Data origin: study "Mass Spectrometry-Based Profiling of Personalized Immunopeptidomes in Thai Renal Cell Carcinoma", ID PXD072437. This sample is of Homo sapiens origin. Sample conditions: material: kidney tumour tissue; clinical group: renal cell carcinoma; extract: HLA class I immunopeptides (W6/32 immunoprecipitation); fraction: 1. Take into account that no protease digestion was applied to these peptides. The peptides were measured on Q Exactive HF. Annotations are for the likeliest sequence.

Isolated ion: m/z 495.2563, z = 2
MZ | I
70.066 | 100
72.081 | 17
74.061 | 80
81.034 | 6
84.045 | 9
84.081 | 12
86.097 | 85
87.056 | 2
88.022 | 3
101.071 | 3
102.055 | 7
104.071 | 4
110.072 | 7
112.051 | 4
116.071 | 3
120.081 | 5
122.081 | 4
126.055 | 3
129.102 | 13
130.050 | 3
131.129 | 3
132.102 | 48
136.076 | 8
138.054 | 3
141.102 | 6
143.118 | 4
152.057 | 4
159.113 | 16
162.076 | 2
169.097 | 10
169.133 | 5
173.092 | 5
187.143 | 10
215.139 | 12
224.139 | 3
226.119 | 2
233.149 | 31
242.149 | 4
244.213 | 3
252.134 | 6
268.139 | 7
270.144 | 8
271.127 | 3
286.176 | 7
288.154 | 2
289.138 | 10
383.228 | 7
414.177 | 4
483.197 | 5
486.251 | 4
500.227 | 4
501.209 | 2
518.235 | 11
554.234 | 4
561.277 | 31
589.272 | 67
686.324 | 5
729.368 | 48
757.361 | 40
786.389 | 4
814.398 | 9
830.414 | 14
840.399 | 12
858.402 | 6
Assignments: y1+ +L (132.10); y2+ +T (233.15); b2+ +(-17.03)-QR (268.14); b4+ +YS (518.24); b5+ +A (589.27); b6+ +P (686.32); b7+ +A (757.36); b8+ +T (858.40); y2-H2O+ (215.14); y3-H2O+ (286.18); y4-H2O+ (383.23); b3-NH3+ (414.18); b4-H2O+ (500.23); b4-NH3+ (501.21); b8-H2O+ (840.40); a1+ (84.05); a5+ (561.28); a7+ (729.37); a8+ (830.41); precursor-H2O++ (486.25); int. AP-CO (141.10); int. AP (169.10); int. AT (173.09); int. PAT-H2O (252.13); int. PAT (270.14); immonium P (70.07); immonium T (74.06); immonium L/I (86.10); immonium Q (101.07); immonium Y (136.08)
Rank 1: (-17.03)-QRYSAPATL (0.99)
Modified residues: cyclisation to pyroglutamate on the N-terminus; Elemental formula: C44H68N12O14; Monoisotopic mass: 988.4978 Da; Intensity explained: 78%; Cleavages seen: 6 of 8; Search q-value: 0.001; From protein: PDZ and LIM domain protein 2 (PDLIM2, Q96JY6); Location: 340-348; Taxon: Homo sapiens; Measured neutral mass: 988.498 Da; Order taken from the database: Q1-R2, Y3-S4